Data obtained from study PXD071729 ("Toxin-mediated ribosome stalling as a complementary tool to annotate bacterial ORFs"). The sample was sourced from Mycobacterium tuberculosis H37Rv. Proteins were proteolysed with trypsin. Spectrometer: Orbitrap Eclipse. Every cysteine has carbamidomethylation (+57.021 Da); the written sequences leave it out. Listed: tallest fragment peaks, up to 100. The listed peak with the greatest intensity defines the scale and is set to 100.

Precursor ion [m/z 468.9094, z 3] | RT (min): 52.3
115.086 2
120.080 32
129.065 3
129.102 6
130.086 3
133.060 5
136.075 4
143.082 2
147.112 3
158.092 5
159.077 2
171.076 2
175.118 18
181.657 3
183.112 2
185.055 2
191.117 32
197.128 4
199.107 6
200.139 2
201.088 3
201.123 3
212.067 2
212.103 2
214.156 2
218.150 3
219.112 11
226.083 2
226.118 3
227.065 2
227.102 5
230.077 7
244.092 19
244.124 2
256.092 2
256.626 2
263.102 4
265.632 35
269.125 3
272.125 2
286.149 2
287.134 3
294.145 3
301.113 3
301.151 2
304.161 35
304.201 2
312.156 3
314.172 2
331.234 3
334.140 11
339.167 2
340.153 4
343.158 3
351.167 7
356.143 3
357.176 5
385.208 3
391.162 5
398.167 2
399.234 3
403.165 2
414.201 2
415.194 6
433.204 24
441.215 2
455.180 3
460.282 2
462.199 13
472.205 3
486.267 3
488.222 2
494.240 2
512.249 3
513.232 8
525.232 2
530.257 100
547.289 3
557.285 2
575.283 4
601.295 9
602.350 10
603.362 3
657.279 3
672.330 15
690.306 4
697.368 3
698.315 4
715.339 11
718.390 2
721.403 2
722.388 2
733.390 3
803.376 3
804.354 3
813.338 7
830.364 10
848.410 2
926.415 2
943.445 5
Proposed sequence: KAGAASADMAAELAK
Match confidence: confident
Calculated mass: 1403.7079 Da | Precursor error: -1.1 ppm | Matched intensity: 37% | Cleavages seen: 9 of 14 | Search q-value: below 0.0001 | Species: Mycobacterium tuberculosis | Measured neutral mass: 1403.706 Da | Order not shown by the fragments: K1-A2, G3-A5, A10-E12
Fragment matches: 120.080 = b3-H2O²⁺; 129.102 = y1-H2O; 130.086 = y1-NH3; 147.112 = y1; 183.112 = b2-NH3; 191.117 = b5-H2O²⁺; 200.139 = b2; 201.123 = y2-NH3; 218.150 = y2; 272.125 = AAE internal; 287.134 = GAAS internal; 301.151 = AASA internal; 314.172 = AEL internal; 331.234 = y3; 385.208 = AAEL internal; 399.234 = b5; 403.165 = MAAE internal; 486.267 = b6; 530.257 = y11-H2O²⁺; 602.350 = y6; 672.330 = b8; 733.390 = y7; 803.376 = b9; 848.410 = y8
Likely co-fragmented peptide: AFDQIDNAPEER [z=3] - 175.118 = y1; 219.112 = b2; 304.161 = y2; 334.140 = b3; 433.204 = y3; 462.199 = b4; 575.283 = b5; 601.295 = y5; 690.306 = b6; 715.339 = y6; 804.354 = b7; 830.364 = y7; 943.445 = y8